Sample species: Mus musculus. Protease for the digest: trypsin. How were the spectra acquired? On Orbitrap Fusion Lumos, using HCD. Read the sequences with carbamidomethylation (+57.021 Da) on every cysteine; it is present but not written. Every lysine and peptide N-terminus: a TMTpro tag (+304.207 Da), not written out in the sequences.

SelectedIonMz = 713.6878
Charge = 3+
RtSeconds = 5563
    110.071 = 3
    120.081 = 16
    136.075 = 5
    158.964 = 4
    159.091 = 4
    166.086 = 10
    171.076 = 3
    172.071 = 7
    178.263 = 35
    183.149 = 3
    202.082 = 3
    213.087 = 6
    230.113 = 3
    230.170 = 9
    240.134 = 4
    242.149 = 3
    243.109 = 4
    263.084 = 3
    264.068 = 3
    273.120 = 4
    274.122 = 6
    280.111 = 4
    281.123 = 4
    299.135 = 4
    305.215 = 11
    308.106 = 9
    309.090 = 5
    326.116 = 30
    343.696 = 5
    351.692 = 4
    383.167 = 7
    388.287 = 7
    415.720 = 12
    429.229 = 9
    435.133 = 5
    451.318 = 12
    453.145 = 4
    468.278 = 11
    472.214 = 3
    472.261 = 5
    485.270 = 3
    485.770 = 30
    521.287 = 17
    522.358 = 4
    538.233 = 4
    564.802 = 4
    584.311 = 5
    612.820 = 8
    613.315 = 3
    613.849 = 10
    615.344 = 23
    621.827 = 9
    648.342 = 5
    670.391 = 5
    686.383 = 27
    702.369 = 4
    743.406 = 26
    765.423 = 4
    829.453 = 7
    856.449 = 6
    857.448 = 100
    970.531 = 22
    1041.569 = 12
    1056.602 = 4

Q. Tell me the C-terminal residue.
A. F, phenylalanine.

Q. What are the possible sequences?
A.
#1 YFAGNLASGGAAGATSLCF, probability 99%

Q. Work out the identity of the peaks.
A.
b5	857.448
y2	326.116
b3	686.383
b4	743.406
b2	615.344
b6	970.531
immonium F	120.081
b7	1041.569
b1	468.278
tag ion	305.215
y1	166.086
y2-H2O	308.106
internal-GN	172.071
a5	829.453
internal-LC	274.122
immonium Y	136.075
internal-AGN	243.109
internal-ASGG	273.120
internal-SGG	202.082
internal-GAT	230.113

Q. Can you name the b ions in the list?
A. b1, b2, b3, b4, b5, b6 and b7.

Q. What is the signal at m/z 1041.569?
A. The signal at m/z 1041.569 corresponds to b7, namely the first 7 residues (YFAGNLA), charge 1+.